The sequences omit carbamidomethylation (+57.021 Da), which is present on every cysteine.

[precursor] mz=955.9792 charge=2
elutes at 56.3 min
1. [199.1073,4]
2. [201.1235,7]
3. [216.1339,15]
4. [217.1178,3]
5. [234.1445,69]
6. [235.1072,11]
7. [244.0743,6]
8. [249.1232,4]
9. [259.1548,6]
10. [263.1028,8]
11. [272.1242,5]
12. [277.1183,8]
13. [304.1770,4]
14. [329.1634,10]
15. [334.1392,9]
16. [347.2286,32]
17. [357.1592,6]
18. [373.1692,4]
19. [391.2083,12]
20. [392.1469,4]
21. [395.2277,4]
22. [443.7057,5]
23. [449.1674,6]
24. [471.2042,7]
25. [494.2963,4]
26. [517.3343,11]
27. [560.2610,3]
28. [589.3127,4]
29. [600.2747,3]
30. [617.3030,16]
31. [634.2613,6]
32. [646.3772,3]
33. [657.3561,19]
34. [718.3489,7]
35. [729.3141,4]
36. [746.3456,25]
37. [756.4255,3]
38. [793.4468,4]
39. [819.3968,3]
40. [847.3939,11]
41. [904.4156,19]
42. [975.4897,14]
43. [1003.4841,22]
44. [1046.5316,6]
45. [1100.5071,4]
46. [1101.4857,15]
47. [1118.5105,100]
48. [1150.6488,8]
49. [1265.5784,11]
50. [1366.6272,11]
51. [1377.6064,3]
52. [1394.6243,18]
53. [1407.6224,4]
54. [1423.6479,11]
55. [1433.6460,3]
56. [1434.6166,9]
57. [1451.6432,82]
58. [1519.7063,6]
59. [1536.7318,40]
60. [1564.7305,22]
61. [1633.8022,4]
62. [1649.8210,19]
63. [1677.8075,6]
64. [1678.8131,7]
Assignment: RFSPEETGVDFEGIISK
Est. probability: 99%
PTMs: none; Precursor error: +0.9 ppm; Backbone bonds with an ion: 13 of 16; Protein match: Paraflagellar rod component (LMXM_36_5870, E9AU22); Species: Leishmania mexicana; Measured neutral mass: 1909.944 Da
Fragment assignments: 234.1445 -> y_2, 347.2286 -> y_3, 517.3343 -> y_5, 646.3772 -> y_6, 793.4468 -> y_7, 304.1770 -> b_2, 391.2083 -> b_3, 617.3030 -> b_5, 746.3456 -> b_6, 847.3939 -> b_7, 904.4156 -> b_8, 1003.4841 -> b_9, 1118.5105 -> b_10, 1265.5784 -> b_11, 1394.6243 -> b_12, 1451.6432 -> b_13, 1564.7305 -> b_14, 1677.8075 -> b_15, 216.1339 -> y_2-18, 217.1178 -> y_2-17, 600.2747 -> b_5-17, 729.3141 -> b_6-17, 443.7057 -> b_8-18^2+, 1100.5071 -> b_10-18, 1101.4857 -> b_10-17, 1377.6064 -> b_12-17, 1434.6166 -> b_13-17, 589.3127 -> a_5, 718.3489 -> a_6, 819.3968 -> a_7, 975.4897 -> a_9, 1366.6272 -> a_12, 1423.6479 -> a_13, 1536.7318 -> a_14, 1649.8210 -> a_15, 201.1235 -> internal-IS, 235.1072 -> internal-FS, 249.1232 -> internal-FE-28, 263.1028 -> internal-DF, 272.1242 -> internal-GVD, 277.1183 -> internal-FE, 334.1392 -> internal-FEG, 373.1692 -> internal-TGVD, 392.1469 -> internal-DFE, 449.1674 -> internal-DFEG, 1678.8131 -> b_15 iso1

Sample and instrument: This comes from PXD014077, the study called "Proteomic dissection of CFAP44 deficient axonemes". The material is from Leishmania mexicana MHOM/GT/2001/U1103. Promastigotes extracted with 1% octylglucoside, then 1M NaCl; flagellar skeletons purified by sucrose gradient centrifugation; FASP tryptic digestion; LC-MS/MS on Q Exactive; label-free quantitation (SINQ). The sample: strain: MHOM/GT/2001/U1103 Cas9 T7; material: flagellar skeletons (axonemes) of promastigotes; genotype: parental (Cas9 T7); extract: detergent- and salt-insoluble flagellar skeleton fraction. The sample was digested using trypsin. Which instrument and fragmentation? Q Exactive and HCD.